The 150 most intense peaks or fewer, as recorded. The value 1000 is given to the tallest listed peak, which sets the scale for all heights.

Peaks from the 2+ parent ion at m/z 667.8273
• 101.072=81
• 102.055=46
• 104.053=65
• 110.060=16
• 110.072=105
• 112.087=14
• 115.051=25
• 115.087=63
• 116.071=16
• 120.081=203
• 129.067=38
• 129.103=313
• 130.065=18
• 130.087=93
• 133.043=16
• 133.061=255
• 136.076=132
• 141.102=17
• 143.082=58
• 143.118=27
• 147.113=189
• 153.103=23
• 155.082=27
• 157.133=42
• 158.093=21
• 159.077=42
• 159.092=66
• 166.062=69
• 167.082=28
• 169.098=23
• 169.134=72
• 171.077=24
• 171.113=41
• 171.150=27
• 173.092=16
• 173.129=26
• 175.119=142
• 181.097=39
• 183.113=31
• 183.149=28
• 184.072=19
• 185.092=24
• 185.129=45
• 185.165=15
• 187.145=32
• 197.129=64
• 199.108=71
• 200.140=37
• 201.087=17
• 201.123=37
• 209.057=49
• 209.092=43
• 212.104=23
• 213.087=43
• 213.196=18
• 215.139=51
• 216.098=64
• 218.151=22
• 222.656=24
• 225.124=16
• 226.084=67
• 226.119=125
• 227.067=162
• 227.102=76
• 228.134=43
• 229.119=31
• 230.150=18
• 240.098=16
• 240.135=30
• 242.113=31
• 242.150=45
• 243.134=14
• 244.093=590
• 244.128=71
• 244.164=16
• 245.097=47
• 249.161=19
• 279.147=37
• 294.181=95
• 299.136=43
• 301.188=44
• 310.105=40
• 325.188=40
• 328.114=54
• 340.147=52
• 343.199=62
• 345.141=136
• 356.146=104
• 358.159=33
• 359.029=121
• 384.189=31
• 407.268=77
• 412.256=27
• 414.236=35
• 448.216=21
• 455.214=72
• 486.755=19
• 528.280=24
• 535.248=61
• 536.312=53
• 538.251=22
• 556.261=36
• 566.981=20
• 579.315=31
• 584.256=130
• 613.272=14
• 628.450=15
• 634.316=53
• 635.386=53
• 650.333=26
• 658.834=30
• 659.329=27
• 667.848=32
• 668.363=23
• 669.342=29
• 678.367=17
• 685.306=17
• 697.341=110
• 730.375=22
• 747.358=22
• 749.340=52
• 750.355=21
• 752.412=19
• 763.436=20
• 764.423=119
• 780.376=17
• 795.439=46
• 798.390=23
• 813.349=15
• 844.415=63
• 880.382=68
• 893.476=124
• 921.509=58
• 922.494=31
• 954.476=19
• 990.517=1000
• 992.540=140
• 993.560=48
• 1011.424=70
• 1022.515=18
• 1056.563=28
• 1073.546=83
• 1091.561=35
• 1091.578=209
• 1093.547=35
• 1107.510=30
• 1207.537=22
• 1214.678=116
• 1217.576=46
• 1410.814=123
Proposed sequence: DQTPEEVELFK 99%
PTMs: none; Elemental formula: C59H91N13O22; Explained intensity: 44%; Bond coverage: 9 of 10; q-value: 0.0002; Neutral mass: 1333.640 Da
Peak labels:
147.113 → y1
294.181 → y2
407.268 → y3
536.312 → y4
635.386 → y5
764.423 → y6
893.476 → y7
990.517 → y8
1091.561 → y9
244.093 → b2
345.141 → b3
129.103 → y1-H2O
130.087 → y1-NH3
486.755 → y8-H2O^2+
1073.546 → y9-H2O
226.084 → b2-H2O
227.067 → b2-NH3
328.114 → b3-NH3
216.098 → a2
356.146 → int. PEE
358.159 → int. EEV
455.214 → int. PEEV
584.256 → int. PEEVE
697.341 → int. PEEVEL
101.072 → imm(Q)
102.055 → imm(E)
120.081 → imm(F)
245.097 → b2 iso1

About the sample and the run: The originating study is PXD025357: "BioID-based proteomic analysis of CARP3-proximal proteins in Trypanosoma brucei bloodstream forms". Sample origin: Trypanosoma brucei. Recorded for this sample: material: cells; time: bloodstream form. Digestion protease: trypsin. Spectra from Q Exactive. Charge deconvolution was applied to those fragments whose charge was readable.